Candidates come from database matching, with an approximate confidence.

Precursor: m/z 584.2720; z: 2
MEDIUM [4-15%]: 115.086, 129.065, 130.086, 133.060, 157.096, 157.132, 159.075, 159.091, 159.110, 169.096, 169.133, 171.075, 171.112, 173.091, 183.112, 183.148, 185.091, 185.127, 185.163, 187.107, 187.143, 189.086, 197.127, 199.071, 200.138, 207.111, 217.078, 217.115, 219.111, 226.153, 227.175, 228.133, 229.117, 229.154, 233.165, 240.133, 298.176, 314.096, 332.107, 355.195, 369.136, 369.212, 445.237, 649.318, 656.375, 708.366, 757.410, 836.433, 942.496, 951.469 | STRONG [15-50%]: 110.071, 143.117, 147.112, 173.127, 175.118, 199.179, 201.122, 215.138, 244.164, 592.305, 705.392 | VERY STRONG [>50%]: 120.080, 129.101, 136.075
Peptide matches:
1. ESDMLFSNPK (0.50)
2. ESDMIFSNPK (0.50)
I/L variants: identical fragment masses.
Observed mass: 1166.529 Da
Marked peaks for the first candidate: 129.101 is y1-H2O+; 120.080 is imm F; 147.112 is y1+; 592.305 is y5+; 244.164 is y2+; 705.392 is y6+; 130.086 is y1-NH3+; 445.237 is y4+; 314.096 is b3-H2O+; 189.086 is a2+; 226.153 is y2-H2O+; 332.107 is b3+; 199.071 is b2-H2O+; 836.433 is y7+; 217.078 is b2+

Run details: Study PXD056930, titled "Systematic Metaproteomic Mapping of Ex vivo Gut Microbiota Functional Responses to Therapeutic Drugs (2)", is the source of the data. Conditions of this sample: organism: human gut metagenome; material: feces (ex vivo cultured gut microbiota). Protease used: trypsin. Acquisition: HCD on Orbitrap Exploris 480.